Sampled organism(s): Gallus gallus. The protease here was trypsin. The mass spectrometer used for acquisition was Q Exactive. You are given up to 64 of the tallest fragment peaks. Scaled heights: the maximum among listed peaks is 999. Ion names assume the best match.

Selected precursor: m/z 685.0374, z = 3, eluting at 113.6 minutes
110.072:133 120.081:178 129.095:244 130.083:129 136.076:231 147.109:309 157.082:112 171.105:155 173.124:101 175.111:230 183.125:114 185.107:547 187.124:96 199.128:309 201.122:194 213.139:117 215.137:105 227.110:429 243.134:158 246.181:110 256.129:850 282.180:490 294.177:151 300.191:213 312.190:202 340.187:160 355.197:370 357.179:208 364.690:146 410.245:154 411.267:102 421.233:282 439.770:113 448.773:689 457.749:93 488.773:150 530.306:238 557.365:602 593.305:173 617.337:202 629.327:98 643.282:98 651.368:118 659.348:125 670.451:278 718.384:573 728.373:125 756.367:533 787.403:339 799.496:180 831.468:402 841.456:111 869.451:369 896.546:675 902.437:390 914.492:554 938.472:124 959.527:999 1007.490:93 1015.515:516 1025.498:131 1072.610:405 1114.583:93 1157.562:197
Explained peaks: y2+ +VK 246.181, y5+ +PTL 557.365, y6+ +L 670.451, y7+ +E 799.496, y8+ +P 896.546, y8++ 448.773, b6+ 593.305, b7+ +Y 756.367, b8+ +I 869.451, b11+ +SSN 1157.562, y8-H2O++ 439.770, b9-H2O+ 938.472, b10-H2O+ 1025.498, a7+ 728.373, a8+ 841.456, internal-LPT 312.190, internal-PEL 340.187, internal-PELPTL 651.368, H immonium 110.072, Y immonium 136.076
Leading candidate: LGLGHDYISSNPELPTLVK - 90%
Formula: C93H149N23O29
Monoisotopic mass: 2052.0892 Da
Intensity explained: 31%
Bond coverage: 8 of 18
Protein: Abhydrolase domain containing 12B (ABHD12B, A0A8V0ZB68)
Species: Gallus gallus
Stretches of unproven order: L1-D6, S9-N11, P15-L17, V18-K19